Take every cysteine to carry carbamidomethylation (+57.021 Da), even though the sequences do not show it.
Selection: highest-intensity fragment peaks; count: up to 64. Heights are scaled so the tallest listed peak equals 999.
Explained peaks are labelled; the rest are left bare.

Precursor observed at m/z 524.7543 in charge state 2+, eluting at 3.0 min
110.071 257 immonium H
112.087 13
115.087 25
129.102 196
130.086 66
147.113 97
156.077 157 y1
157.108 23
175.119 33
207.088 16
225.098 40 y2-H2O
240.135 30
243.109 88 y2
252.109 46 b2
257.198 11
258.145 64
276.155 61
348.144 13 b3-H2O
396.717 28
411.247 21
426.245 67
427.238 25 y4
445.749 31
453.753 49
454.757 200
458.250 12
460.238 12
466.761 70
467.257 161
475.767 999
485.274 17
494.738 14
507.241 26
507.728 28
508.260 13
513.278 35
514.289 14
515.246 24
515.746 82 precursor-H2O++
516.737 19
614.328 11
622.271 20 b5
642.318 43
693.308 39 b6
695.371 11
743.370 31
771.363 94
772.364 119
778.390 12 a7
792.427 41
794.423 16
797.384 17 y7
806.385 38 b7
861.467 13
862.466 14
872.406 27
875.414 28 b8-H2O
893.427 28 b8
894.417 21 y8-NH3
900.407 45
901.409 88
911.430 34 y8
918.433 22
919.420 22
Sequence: HNNQQALSH, fairly confident
Theoretical neutral mass: 1047.4846 Da
Explained intensity: 24%
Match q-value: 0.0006
Neutral mass: 1047.494 Da
Specificity: one end was not made by the enzyme

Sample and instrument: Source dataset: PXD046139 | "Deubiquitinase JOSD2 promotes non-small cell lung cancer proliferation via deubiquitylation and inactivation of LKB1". The origin of the sample is Homo sapiens. Sample conditions: material: cell lysate affinity pull-down. Peptides were produced with trypsin as the protease. Run on Q Exactive Plus, fragmented with HCD.